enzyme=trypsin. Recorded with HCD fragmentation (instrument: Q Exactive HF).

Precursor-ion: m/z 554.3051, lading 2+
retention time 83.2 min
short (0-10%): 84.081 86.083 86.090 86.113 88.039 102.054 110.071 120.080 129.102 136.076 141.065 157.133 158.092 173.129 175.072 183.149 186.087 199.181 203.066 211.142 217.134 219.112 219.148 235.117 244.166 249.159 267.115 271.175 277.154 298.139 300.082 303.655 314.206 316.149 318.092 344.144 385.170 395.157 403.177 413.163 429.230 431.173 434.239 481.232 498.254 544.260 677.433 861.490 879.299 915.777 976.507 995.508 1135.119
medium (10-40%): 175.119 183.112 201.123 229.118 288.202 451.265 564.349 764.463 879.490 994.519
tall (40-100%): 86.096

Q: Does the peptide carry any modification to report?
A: No, there is none to report.

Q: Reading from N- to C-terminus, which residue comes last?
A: Arginine, written R.

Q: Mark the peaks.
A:
175.119 y1+
288.202 y2+
451.265 y3+
564.349 y4+
677.433 y5+
764.463 y6+
879.490 y7+
994.519 y8+
229.118 b2+
344.144 b3+
431.173 b4+
544.260 b5+
158.092 y1-NH3+
271.175 y2-NH3+
434.239 y3-NH3+
976.507 y8-H2O+
413.163 b4-H2O+
201.123 a2+
316.149 a3+
175.072 int DS-CO
203.066 int DS
249.159 int LY-CO
277.154 int LY
300.082 int DDS-H2O
314.206 int SLL
318.092 int DDS
429.230 int DSLL
86.096 Imm-L/I
88.039 Imm-D
136.076 Imm-Y

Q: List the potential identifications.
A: LDDSLLYLR
Match confidence: almost certain

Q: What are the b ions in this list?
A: b2, b3, b4 and b5.

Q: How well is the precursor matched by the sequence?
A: Referenced to the computed m/z of 554.3059, the error is -1.4 ppm.

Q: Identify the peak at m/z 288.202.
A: The ion at m/z 288.202 is y2+, corresponding to the last 2 residues (LR), charge 1+.

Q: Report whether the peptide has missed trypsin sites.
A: None.